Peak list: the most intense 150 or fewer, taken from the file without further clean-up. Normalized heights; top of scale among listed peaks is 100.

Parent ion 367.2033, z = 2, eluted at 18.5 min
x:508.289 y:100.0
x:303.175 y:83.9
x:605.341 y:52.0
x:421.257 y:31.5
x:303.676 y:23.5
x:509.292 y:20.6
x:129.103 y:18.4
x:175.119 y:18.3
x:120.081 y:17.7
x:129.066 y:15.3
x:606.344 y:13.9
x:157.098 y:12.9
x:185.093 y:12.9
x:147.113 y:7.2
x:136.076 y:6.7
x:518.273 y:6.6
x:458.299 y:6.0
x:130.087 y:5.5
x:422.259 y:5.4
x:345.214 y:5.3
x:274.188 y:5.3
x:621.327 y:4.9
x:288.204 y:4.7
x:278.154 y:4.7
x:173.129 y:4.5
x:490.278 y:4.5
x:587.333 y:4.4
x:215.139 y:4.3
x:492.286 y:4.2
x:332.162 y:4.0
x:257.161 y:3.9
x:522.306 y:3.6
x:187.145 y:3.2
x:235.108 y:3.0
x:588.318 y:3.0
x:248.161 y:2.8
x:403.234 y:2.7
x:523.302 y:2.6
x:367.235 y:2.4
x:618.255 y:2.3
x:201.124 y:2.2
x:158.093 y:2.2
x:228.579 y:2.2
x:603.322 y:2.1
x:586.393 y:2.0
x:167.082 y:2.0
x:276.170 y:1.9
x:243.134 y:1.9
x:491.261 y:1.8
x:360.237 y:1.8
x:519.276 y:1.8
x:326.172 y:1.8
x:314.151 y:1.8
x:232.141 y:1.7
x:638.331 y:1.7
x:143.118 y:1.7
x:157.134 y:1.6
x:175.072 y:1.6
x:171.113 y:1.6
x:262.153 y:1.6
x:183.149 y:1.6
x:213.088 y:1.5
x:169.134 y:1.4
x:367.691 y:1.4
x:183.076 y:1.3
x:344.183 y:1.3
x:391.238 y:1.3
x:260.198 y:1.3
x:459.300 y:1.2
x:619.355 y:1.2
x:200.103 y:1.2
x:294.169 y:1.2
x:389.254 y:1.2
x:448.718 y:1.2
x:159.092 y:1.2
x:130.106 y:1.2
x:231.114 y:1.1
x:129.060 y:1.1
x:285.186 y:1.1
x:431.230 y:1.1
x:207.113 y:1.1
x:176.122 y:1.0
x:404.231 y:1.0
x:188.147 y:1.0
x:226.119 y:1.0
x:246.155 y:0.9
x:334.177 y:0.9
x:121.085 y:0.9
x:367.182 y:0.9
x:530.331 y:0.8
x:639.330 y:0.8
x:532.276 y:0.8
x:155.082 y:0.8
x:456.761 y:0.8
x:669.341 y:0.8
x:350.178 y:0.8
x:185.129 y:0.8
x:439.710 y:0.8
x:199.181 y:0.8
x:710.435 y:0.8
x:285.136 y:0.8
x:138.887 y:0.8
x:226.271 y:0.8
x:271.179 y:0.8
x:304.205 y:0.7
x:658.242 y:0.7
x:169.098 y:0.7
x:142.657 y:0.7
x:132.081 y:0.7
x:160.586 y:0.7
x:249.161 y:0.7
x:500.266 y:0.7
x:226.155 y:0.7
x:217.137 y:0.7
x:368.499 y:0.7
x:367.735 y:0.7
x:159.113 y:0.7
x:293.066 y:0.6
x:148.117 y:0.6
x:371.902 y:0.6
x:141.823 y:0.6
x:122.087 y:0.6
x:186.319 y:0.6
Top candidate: GAPSFVR
Match confidence: 99%
Other possibilities: -
Formula: C33H52N10O9
Theoretical neutral mass: 732.3919 Da
Mass error: +0.2 ppm
Share of listed intensity explained: 71%
Cleavages seen: 5 of 6
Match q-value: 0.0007
Precursor neutral mass: 732.392 Da
Stretches of unproven order: G1-A2
Marked peaks: 508.289 = y4; 303.175 = y5^2; 605.341 = y5; 421.257 = y3; 303.676 = y5^2 isotope; 509.292 = y4 isotope; 175.119 = y1; 120.081 = immonium F; 129.066 = b2; 606.344 = y5 isotope; 157.098 = PS-CO internal; 185.093 = PS internal; 422.259 = y3 isotope; 274.188 = y2; 490.278 = y4-H2O; 587.333 = y5-H2O; 332.162 = PSF internal; 257.161 = y2-NH3; 235.108 = SF internal; 588.318 = y5-NH3; 158.093 = y1-NH3; 167.082 = PS-H2O internal; 491.261 = y4-NH3; 314.151 = PSF-H2O internal; 294.169 = y5-H2O^2; 431.230 = PSFV internal; 207.113 = SF-CO internal; 176.122 = y1 isotope; 404.231 = y3-NH3; 226.119 = b3; 334.177 = SFV internal; 121.085 = immonium F isotope; 169.098 = AP internal

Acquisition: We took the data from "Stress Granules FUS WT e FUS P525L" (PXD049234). This one is from Homo sapiens. Sample details: material: stress granule immunoprecipitate; genotype: FUS wild type; treatment: anti-GFP pull-down (GFP-G3BP1); stress: sodium arsenite 0.5 mM. The enzyme used for digestion was trypsin. For these measurements the instrument was Orbitrap Exploris 480 and fragmentation was done by HCD.